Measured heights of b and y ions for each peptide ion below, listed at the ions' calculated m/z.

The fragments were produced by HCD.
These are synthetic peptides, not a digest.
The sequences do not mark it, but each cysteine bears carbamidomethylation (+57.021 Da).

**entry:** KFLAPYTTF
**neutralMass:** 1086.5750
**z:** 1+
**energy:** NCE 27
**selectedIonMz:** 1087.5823
mass/charge,Intensity,Annotation
267.134,0.014,y2
276.171,0.015,b2
368.182,0.071,y3
389.255,0.022,b3
460.292,0.438,b4
557.345,0.039,b5
628.298,1.000,y5
699.335,0.289,y6
720.408,0.146,b6
812.419,0.045,y7
821.456,0.212,b7
922.503,0.250,b8

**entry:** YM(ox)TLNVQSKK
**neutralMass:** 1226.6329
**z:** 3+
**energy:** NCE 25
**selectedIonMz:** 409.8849
mass/charge,Intensity,Annotation
147.113,0.149,y1
181.624,0.005,y3(2+)
245.653,0.051,y4(2+)
275.208,0.061,y2
295.187,0.173,y5(2+)
311.106,0.395,b2
352.208,0.095,y6(2+)
362.240,0.487,y3
408.751,0.154,y7(2+)
412.154,0.194,b3
459.274,1.000,y8(2+)
490.298,0.579,y4
525.238,0.130,b4
532.792,0.645,y9(2+)
541.271,0.016,b9(2+)
589.367,0.227,y5
639.281,0.422,b5
703.410,0.406,y6
738.349,0.065,b6
816.494,0.077,y7
917.541,0.009,y8

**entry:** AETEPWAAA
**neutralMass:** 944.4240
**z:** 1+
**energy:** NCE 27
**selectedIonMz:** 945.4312
mass/charge,Intensity,Annotation
201.087,0.108,b2
302.135,0.041,b3
418.208,0.028,y4
431.177,0.075,b4
515.261,1.000,y5
528.230,0.043,b5
644.304,0.029,y6
714.309,0.113,b6
745.352,0.016,y7
785.346,0.287,b7
856.384,0.177,b8

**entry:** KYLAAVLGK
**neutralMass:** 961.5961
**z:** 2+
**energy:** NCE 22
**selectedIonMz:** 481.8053
mass/charge,Intensity,Annotation
147.113,0.051,y1
204.134,0.141,y2
292.166,0.148,b2
317.218,0.079,y3
405.250,0.068,b3
416.287,0.051,y4
417.758,0.015,y8(2+)
476.287,0.039,b4
487.324,0.075,y5
547.324,0.031,b5
558.361,0.203,y6
646.392,0.077,b6
671.445,0.590,y7
759.476,0.112,b7
816.498,0.060,b8
834.508,1.000,y8

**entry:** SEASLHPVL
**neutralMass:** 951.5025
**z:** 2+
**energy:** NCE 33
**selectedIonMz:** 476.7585
mass/charge,Intensity,Annotation
132.102,0.120,y1
217.082,1.000,b2
231.170,0.044,y2
288.119,0.098,b3
328.223,0.383,y3
333.203,0.018,y6(2+)
375.151,0.013,b4
465.282,0.165,y4
578.366,0.050,y5
625.294,0.052,b6
665.398,0.213,y6
722.347,0.021,b7
736.435,0.628,y7
821.415,0.026,b8
865.478,0.019,y8

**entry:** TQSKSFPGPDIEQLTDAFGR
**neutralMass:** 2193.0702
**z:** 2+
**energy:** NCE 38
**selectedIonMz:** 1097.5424
mass/charge,Intensity,Annotation
175.119,0.213,y1
230.114,0.539,b2
232.140,0.057,y2
317.146,0.187,b3
379.209,0.049,y3
445.241,0.054,b4
450.246,1.000,y4
532.273,0.255,b5
565.273,0.100,y5
666.321,0.159,y6
679.341,0.051,b6
681.338,0.039,y12(2+)
758.376,0.103,y14(2+)
779.405,0.128,y7
907.463,0.211,y8
1036.506,0.143,y9
1149.590,0.414,y10
1361.670,0.136,y12
1418.691,0.129,y13
1515.744,0.738,y14
1662.812,0.049,y15
1749.844,0.051,y16

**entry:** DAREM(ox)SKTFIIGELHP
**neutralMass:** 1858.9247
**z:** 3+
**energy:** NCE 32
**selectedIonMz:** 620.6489
mass/charge,Intensity,Annotation
116.071,1.000,y1
187.071,0.064,b2
253.130,0.428,y2
343.172,0.073,b3
366.214,0.103,y3
417.692,0.109,b7(2+)
468.216,0.361,b8(2+)
472.215,0.082,b4
495.256,0.034,y4
541.750,0.193,b9(2+)
552.278,0.604,y5
598.292,0.223,b10(2+)
619.250,0.180,b5
654.834,0.155,b11(2+)
665.362,0.602,y6
683.345,0.070,b12(2+)
706.282,0.231,b6
747.867,0.342,b13(2+)
778.446,0.206,y7
804.409,0.229,b14(2+)
834.377,0.275,b7
872.938,0.091,b15(2+)
925.514,0.092,y8
935.425,0.054,b8
1026.562,0.084,y9
1082.494,0.025,b9

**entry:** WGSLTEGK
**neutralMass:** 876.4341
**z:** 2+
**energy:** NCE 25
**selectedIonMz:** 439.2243
mass/charge,Intensity,Annotation
147.113,0.050,y1
204.134,0.325,y2
244.108,0.127,b2
331.140,0.051,b3
333.177,0.104,y3
346.185,0.002,y7(2+)
434.225,0.169,y4
444.224,0.004,b4
547.309,0.170,y5
634.341,0.378,y6
691.362,1.000,y7

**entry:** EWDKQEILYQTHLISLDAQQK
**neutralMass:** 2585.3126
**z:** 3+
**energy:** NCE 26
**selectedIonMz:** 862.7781
mass/charge,Intensity,Annotation
147.113,0.171,y1
275.171,0.261,y2
316.129,0.048,b2
403.230,0.048,y3
431.156,0.036,b3
474.267,0.589,y4
559.251,0.061,b4
576.822,0.285,y10(2+)
589.294,0.214,y5
603.295,0.043,b9(2+)
627.346,0.205,y11(2+)
687.310,0.110,b5
691.375,0.160,y12(2+)
702.378,0.154,y6
772.907,0.420,y13(2+)
786.378,0.421,b12(2+)
789.410,0.754,y7
816.352,0.148,b6
829.449,0.469,y14(2+)
842.920,0.677,b13(2+)
885.991,0.392,y15(2+)
899.462,0.396,b14(2+)
902.494,1.000,y8
929.436,0.224,b7
950.512,0.477,y16(2+)
999.520,0.059,b16(2+)
1014.542,0.583,y17(2+)
1015.578,0.619,y9
1042.520,0.145,b8
1057.034,0.601,b17(2+)
1078.589,0.206,y18(2+)
1092.552,0.152,b18(2+)
1136.103,0.244,y19(2+)
1152.637,0.200,y10
1156.582,0.159,b19(2+)
1253.685,0.064,y11